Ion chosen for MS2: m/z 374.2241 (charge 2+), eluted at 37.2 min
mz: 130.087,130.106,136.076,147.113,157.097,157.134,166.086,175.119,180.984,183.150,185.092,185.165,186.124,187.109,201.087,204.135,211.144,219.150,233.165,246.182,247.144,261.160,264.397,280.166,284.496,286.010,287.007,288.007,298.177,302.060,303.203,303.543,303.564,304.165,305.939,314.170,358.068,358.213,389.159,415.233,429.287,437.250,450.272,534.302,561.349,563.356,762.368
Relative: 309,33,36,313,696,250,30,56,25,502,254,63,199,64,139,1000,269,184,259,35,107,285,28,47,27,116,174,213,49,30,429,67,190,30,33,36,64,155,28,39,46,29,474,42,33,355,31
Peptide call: SPLFVGK
How sure: almost certain
Could also be: none
Modifications: none
Formula: C36H58N8O9
Calculated monoisotopic mass: 746.4327 Da
Precursor mass error: +1.3 ppm
Share of listed intensity explained: 76%
Backbone bonds with an ion: 5 of 6
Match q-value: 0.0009
Fragment assignments: y1 (147.113), y2 (204.135), y3 (303.203), y4 (450.272), y5 (563.356), b2 (185.092), b3 (298.177), y1-NH3 (130.087), y2-H2O (186.124), y2-NH3 (187.109), b3-H2O (280.166), a2 (157.097), int PL-CO (183.150), int PL (211.144), int FV-CO (219.150), int LF-CO (233.165), int FV (247.144), int LF (261.160), int FVG (304.165), int PLF (358.213)

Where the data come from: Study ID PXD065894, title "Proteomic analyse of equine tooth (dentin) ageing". Species of origin: Equus caballus. The sample: material: dentin. The peptides result from digestion with trypsin. MS used: Q Exactive HF.